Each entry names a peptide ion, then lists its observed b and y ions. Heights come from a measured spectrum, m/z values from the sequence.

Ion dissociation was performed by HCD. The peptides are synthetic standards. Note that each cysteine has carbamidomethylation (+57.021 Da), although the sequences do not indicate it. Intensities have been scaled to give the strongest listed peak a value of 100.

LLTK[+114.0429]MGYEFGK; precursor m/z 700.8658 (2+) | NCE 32
	831.371 : 100 y7
	700.330 : 75 y6
	1174.556 : 69 y9
	351.203 : 41 y3
	227.175 : 31 b2
	204.134 : 30 y2
	147.113 : 28 y1
	701.401 : 27 b5
	1073.508 : 27 y8
	587.782 : 25 y9++
	480.245 : 19 y4
	537.258 : 14 y8++
	643.309 : 9 y5
	328.223 : 6 b3

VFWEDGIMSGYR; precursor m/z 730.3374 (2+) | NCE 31
	898.409 : 100 y8
	1027.451 : 95 y9
	1213.531 : 92 y10
	783.382 : 74 y7
	613.276 : 51 y5
	482.236 : 24 y4
	247.144 : 22 b2
	175.119 : 13 y1
	726.360 : 12 y6
	395.204 : 9 y3
	433.223 : 8 b3
	1360.599 : 8 y11
	562.266 : 6 b4
	607.269 : 4 y10++
	338.182 : 3 y2
	677.293 : 2 b5

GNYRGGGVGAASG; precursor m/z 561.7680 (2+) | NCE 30
	889.427 : 100 b10
	163.071 : 83 y2
	960.465 : 80 b11
	445.217 : 42 b10++
	761.369 : 34 b8
	818.390 : 32 b9
	234.108 : 19 y3
	480.736 : 15 b11++
	409.699 : 13 b9++
	524.252 : 10 b12++
	662.300 : 6 b7
	491.236 : 5 b4
	172.072 : 4 b2
	362.167 : 4 y5
	788.401 : 4 y10
	951.464 : 4 y11
	305.146 : 3 y4
	605.279 : 3 b6